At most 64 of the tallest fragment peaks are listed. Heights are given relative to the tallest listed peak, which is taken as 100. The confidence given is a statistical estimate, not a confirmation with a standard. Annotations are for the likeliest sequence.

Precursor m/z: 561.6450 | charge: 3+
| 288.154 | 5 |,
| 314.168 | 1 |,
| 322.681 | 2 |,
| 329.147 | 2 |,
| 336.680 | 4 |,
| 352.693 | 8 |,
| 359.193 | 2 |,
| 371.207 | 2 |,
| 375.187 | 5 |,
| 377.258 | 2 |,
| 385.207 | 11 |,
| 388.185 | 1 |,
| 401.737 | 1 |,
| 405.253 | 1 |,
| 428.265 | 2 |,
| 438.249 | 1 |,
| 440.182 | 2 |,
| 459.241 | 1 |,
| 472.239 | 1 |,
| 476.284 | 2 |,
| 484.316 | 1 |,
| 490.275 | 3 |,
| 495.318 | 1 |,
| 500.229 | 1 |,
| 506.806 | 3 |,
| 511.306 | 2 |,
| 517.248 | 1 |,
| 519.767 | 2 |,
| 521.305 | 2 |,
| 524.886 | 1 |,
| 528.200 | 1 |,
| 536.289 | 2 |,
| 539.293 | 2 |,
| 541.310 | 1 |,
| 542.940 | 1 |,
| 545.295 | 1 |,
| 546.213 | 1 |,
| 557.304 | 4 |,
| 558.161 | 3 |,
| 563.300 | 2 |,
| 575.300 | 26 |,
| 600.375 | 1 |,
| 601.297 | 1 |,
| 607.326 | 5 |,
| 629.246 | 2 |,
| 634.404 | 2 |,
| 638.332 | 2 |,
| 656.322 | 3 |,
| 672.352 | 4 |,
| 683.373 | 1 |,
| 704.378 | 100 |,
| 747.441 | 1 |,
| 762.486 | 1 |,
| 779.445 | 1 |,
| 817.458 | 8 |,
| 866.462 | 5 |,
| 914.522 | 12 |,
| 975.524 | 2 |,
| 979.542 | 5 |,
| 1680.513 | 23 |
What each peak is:
536.289 → y4
607.326 → y5
704.378 → y6
352.693 → y6 2+
817.458 → y7
914.522 → y8
428.265 → b4
575.300 → b5
288.154 → b5 2+
672.352 → b6
336.680 → b6 2+
385.207 → b7 2+
866.462 → b8
979.542 → b9
490.275 → b9 2+
511.306 → b5-CH4SO
371.207 → int. RVD
405.253 → int. PPPL
472.239 → int. ARM(ox)P
539.293 → int. PARVD
634.404 → int. PLPARV
Best candidate: SLARM(ox)PPPLPARVDF [0.99]
Mods: oxidation on M5 | Chemical formula: C76H123N21O20S | Error: +9.4 ppm | Protein match: Glial fibrillary acidic protein (Cadr_000019499, A0A5N4D3W8) | Protein positions: 67-81 | Species: Camelus dromedarius | Neutral mass: 1681.913 Da | Order not shown by the fragments: S1-R4, R12-F15

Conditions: The sample under study is from Camelus dromedarius. Experimental condition: run type: fraction series; material: supraoptic nucleus; setting: winter; extract: aqueous 2,5-dihydroxybenzoic acid extract, C18 HPLC fraction. Keep in mind that nobody digested this sample with a protease before measuring it. Spectrometer: impact HD.